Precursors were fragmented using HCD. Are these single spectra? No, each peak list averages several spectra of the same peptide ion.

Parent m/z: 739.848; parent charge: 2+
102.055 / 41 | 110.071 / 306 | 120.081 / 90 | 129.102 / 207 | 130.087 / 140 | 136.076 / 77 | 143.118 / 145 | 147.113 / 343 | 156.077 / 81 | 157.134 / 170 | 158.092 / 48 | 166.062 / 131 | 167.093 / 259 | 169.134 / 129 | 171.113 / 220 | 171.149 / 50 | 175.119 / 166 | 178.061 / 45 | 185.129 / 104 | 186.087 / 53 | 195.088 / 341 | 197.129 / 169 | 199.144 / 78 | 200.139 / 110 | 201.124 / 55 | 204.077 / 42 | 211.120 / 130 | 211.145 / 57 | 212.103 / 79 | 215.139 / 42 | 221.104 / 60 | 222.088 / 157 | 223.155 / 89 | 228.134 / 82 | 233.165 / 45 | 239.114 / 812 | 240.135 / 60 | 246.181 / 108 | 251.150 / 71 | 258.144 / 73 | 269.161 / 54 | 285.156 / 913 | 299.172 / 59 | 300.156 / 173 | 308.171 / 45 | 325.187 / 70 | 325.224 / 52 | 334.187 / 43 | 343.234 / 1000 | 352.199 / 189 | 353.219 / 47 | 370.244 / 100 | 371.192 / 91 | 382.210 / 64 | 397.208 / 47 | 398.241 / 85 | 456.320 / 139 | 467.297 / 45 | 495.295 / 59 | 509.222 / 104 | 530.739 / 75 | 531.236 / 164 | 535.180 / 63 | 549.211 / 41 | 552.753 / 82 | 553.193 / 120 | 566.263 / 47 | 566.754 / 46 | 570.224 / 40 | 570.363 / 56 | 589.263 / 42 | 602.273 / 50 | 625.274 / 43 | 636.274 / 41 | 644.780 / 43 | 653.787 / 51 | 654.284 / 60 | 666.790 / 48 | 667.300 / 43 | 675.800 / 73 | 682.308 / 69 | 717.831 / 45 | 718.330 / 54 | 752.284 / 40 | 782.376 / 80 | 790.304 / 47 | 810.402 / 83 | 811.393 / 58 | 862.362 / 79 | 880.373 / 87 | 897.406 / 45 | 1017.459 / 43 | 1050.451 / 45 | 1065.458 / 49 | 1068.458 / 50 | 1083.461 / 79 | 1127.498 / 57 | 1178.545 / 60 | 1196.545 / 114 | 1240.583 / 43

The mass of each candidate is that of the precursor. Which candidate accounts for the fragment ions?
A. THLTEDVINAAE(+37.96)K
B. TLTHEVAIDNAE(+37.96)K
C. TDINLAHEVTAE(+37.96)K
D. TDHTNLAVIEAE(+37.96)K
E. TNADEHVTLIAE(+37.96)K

A (THLTEDVINAAE(+37.96)K).

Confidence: almost certain
Assignments: 239.114 [b2]; 147.113 [y1]; 110.071 [imm(H)]; 129.102 [y1-H2O]; 352.199 [b3]; 130.087 [y1-NH3]; 211.120 [a2]; 553.193 [y5-NH3]; 880.373 [y8-NH3]; 398.241 [int. VINA]; 782.376 [y7]; 221.104 [b2-H2O]; 299.172 [int. INA]; 1127.498 [y10]; 666.790 [b12++]; 897.406 [y8]; 1240.583 [y11]; 667.300 [b12++ isotope]; 334.187 [b3-H2O]; 102.055 [imm(E)]; 570.224 [y5]